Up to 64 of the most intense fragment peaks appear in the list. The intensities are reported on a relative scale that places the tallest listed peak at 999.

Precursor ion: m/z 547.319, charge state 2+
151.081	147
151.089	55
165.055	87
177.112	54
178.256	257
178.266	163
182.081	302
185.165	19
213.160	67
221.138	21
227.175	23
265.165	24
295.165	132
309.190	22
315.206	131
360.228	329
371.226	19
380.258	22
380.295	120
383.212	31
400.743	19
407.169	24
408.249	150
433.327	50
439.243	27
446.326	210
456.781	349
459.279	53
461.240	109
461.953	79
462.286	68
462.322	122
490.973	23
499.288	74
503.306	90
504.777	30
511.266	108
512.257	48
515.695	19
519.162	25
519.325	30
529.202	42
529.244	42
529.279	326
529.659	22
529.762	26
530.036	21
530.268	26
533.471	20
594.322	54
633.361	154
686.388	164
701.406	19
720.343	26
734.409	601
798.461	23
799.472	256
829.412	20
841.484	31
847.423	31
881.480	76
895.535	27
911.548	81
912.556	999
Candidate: VLFPTQILY (near certain, 99%)
PTMs: none
Bonds covered: 5 of 8
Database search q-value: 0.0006
Protein match: Ceramide synthase 4 (CERS4, Q9HA82)
Protein positions: 278-286
Protein's organism: Homo sapiens
Order taken from the database: V1-L2, P4-Q6
Fragment assignments: b8 912.556, y6 734.409, b3 360.228, y1 182.081, b7 799.472, b6 686.388, y3 408.249, y2 295.165, y7 881.480, b2 213.160, b8-NH3 895.535, internal IL 227.175, a2 185.165

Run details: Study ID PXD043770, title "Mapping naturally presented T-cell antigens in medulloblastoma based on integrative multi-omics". Sample from Homo sapiens. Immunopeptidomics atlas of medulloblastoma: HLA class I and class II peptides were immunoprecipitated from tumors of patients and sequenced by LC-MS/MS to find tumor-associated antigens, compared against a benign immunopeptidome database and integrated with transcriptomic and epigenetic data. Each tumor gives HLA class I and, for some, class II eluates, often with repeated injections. Sample details: material: brain tumor tissue; clinical group: medulloblastoma; extract: HLA class I immunoprecipitation (W6/32). The analysis was done without digesting the sample with a protease. The instrument was Orbitrap Fusion Lumos, and the fragmentation method was CID.